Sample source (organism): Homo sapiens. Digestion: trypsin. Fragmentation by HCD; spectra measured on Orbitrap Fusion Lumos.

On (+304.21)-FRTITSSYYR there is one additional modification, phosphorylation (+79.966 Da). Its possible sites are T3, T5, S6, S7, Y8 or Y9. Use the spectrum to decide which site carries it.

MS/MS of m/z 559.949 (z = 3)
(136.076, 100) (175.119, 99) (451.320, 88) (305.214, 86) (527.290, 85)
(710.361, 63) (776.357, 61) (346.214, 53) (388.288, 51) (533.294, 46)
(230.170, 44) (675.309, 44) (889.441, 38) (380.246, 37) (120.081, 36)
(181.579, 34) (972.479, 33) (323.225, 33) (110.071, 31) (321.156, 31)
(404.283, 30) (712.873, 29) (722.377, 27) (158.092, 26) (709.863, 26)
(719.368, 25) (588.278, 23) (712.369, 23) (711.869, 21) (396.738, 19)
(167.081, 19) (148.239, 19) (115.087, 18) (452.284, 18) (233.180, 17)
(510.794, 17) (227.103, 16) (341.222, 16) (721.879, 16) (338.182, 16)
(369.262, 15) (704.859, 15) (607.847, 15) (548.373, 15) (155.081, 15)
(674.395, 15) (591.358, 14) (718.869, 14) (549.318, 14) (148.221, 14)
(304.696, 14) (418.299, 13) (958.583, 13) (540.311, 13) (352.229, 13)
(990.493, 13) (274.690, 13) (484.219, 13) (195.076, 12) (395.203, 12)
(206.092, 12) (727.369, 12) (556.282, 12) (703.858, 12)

The site is T3, and the peptide is written (+304.21)-FRT(+79.97)ITSSYYR. For b3++ at 395.203, y6+ at 776.357 and y7+ at 889.441, T3 gives a match and placement on T5 gives none. What is seen for y5+ at 675.309, y6+ at 776.357 and y7+ at 889.441 fits T3 and does not fit S6. Looking at y5+ at 675.309, y6+ at 776.357 and y7+ at 889.441, the match is with T3, not with S7.

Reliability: secure, 99%
Ions assigned: 120.08: imm(F); 136.08: imm(Y); 158.09: y1-NH3+; 175.12: y1+; 304.70: b2++; 305.21: intact tag; 321.16: y2-NH3+; 338.18: y2+; 346.21: b3-H3PO4++; 395.20: b3++; 452.28: b1+; 484.22: y3-NH3+; 527.29: p-H3PO4+++; 540.31: b7-H3PO4++; 588.28: y4+; 591.36: b2-NH3+; 675.31: y5+; 776.36: y6+; 889.44: y7+; 972.48: y8-H3PO4+